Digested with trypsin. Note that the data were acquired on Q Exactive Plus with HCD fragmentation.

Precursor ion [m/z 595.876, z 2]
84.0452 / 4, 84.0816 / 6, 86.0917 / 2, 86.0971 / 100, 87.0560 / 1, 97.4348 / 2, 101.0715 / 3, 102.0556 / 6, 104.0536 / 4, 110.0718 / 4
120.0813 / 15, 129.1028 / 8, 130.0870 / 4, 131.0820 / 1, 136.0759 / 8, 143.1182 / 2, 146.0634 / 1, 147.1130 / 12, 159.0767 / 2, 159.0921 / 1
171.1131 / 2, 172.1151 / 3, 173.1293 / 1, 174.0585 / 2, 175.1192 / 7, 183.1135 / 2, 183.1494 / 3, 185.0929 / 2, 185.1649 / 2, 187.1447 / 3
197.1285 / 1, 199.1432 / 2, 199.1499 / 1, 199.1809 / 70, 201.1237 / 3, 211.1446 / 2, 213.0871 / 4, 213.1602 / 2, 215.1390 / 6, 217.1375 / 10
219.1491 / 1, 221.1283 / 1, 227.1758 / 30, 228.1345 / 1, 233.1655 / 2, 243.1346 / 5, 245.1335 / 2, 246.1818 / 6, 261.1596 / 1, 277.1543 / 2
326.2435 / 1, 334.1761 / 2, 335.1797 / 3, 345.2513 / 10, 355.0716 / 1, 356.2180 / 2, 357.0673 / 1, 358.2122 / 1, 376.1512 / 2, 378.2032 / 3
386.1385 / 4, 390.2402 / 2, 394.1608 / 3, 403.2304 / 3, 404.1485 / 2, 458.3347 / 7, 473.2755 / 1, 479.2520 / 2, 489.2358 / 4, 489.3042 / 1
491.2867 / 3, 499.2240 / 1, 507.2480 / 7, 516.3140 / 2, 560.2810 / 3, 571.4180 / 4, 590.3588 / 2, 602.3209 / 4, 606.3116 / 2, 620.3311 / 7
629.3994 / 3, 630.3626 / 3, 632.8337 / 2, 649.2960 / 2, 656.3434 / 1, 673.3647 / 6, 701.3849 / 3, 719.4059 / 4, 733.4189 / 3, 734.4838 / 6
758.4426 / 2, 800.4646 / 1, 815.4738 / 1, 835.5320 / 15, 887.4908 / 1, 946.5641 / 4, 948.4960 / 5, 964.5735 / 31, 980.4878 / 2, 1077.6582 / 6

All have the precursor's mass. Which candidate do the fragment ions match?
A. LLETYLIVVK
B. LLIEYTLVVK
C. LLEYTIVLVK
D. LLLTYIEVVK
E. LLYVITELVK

LLETYLIVVK (A).

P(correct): 99%
Peak identities: imm. E-18 84.0452, imm. K-17 84.0816, imm. L/I 86.0971, imm. E 102.0556, y(1)-18 129.1028, y(1)-17 130.0870, imm. Y 136.0759, y(1) 147.1130, int. IV-28 185.1649, int. VV 199.1432, a(2) 199.1809, int. IV 213.1602, int. LE-28 215.1390, b(2) 227.1758, int. LE 243.1346, y(2) 246.1818, int. YL 277.1543, int. LIV 326.2435, y(3) 345.2513, b(3) 356.2180, int. ETY-18 376.1512, int. TYL 378.2032, int. YLI 390.2402, int. ETY 394.1608, y(4) 458.3347, int. TYLI 491.2867, int. LETY 507.2480, y(5) 571.4180, b(5)-18 602.3209, b(5) 620.3311, b(6) 733.4189, y(6) 734.4838, y(7) 835.5320, y(8)-18 946.5641, y(8) 964.5735, y(9) 1077.6582
Likely interfering peptide: EKVISDEDLELLLDR (3+), giving y(1) 175.1192, y(3) 403.2304, y(4) 516.3140, y(5) 629.3994, y(6) 758.4426